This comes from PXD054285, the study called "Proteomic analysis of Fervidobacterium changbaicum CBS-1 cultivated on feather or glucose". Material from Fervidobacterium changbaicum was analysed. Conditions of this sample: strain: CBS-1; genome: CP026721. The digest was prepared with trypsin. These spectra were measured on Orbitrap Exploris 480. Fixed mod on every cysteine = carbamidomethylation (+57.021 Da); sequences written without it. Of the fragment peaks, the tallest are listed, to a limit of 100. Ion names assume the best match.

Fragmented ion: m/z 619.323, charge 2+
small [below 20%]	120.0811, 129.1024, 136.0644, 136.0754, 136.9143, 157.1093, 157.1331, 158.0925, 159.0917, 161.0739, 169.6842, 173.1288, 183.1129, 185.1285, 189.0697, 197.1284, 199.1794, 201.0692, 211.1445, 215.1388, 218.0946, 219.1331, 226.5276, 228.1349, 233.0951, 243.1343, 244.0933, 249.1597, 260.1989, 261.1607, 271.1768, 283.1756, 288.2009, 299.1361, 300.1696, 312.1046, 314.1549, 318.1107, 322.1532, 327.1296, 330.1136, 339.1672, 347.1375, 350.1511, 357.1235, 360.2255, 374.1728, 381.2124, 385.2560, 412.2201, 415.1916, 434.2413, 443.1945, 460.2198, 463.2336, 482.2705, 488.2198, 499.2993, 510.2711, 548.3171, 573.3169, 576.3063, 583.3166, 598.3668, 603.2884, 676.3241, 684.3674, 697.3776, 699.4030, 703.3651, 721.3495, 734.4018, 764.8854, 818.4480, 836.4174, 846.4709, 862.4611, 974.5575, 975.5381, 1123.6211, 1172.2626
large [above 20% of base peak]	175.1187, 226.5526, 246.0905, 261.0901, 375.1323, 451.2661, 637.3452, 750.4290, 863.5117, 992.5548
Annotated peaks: 136.08 = immonium Y; 157.11 = y1-H2O; 158.09 = y1-NH3; 159.09 = immonium W; 161.07 = int(GM-CO); 175.12 = y1; 189.07 = int(GM); 215.14 = int(EI-CO); 218.09 = a3; 233.10 = int(ME-CO); 243.13 = int(EI); 246.09 = b3; 261.09 = int(ME); 271.18 = y2-NH3; 288.20 = y2; 300.17 = int(IW); 318.11 = int(GME); 322.15 = int(WY-CO); 347.14 = a4; 350.15 = int(WY); 357.12 = b4-H2O; 374.17 = int(MEI); 375.13 = b4; 434.24 = y3-NH3; 451.27 = y3; 460.22 = a5; 463.23 = int(IWY); 488.22 = b5; 637.35 = y4; 750.43 = y5; 863.51 = y6; 992.55 = y7
Peptide candidates:
- GGMEIIWYLR - 0.50
- GGMEIIWYIR - 0.50
The I/L forms fit the peaks equally well.
Neutral mass: 1236.631 Da